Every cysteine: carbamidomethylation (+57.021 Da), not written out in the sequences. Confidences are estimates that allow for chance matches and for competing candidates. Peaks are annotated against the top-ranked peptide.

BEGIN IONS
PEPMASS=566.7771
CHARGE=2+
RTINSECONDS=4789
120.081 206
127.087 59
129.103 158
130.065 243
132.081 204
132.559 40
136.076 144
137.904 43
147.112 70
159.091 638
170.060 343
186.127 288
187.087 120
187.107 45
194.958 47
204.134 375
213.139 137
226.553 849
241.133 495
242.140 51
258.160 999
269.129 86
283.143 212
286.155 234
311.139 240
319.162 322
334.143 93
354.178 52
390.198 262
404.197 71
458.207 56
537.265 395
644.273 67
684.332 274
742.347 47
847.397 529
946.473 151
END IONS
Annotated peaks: 147.11 -> y1 | 204.13 -> y2 | 319.16 -> y3 | 390.20 -> y4 | 537.27 -> y5 | 684.33 -> y6 | 847.40 -> y7 | 946.47 -> y8 | 286.16 -> b2 | 129.10 -> y1-H2O | 187.11 -> y2-NH3 | 187.09 -> y4-NH3^2 | 258.16 -> a2 | 283.14 -> internal-YF-CO | 311.14 -> internal-YF | 458.21 -> internal-YFF | 120.08 -> imm. F | 136.08 -> imm. Y | 159.09 -> imm. W
Leading candidate: WVYFFADGK
Reliability: 99%
Lower-ranked matches: none found
Modified residues: none | Elemental formula: C58H73N11O13 | Theoretical neutral mass: 1131.5389 Da | Species: Fervidobacterium gondwanense | Neutral mass: 1131.540 Da

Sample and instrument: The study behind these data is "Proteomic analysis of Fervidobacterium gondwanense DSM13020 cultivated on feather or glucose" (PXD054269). Derived from Fervidobacterium gondwanense DSM 13020. Peptides were generated by digestion with trypsin. The instrument was Orbitrap Exploris 480.